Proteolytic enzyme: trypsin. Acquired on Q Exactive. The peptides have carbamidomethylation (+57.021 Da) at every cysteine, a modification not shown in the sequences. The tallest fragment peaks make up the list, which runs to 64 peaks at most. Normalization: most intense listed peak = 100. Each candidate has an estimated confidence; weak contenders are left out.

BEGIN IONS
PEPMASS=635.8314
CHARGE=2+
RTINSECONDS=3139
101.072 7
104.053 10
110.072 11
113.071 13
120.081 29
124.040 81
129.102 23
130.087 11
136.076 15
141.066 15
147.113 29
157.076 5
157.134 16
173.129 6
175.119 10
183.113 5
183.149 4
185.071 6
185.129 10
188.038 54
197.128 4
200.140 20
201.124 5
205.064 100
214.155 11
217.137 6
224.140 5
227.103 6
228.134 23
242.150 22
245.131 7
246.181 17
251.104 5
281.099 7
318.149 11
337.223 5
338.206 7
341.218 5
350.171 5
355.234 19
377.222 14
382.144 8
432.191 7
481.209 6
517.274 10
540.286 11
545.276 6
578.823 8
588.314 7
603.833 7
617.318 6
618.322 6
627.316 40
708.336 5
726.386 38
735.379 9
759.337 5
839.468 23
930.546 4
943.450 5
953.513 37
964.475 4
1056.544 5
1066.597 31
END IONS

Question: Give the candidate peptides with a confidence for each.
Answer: GM[Oxidation]INLVSYMVK, 0.99

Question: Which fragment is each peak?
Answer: y1 +K at 147.113 | y2 +V at 246.181 | y3 +M at 377.222 | y4 +Y at 540.286 | y5 +S at 627.316 | y6 +V at 726.386 | y7 +L at 839.468 | y8 +N at 953.513 | y9 +I at 1066.597 | b2 +GM[Oxidation] at 205.064 | b3 +I at 318.149 | b4 +N at 432.191 | b5 +L at 545.276 | y1-H2O at 129.102 | y1-NH3 at 130.087 | b2-CH4SO at 141.066 | a5 at 517.274 | p-CH4SO 2+ at 603.833 | internal IN-CO at 200.140 | internal IN at 228.134 | internal SY at 251.104 | internal INL at 341.218 | internal VSY at 350.171 | internal SYM at 382.144 | internal VSYM at 481.209 | imm. M at 104.053 | imm. Y at 136.076

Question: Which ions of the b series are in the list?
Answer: b2, b3, b4 and b5.

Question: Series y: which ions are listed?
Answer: y1, y2, y3, y4, y5, y6, y7, y8 and y9.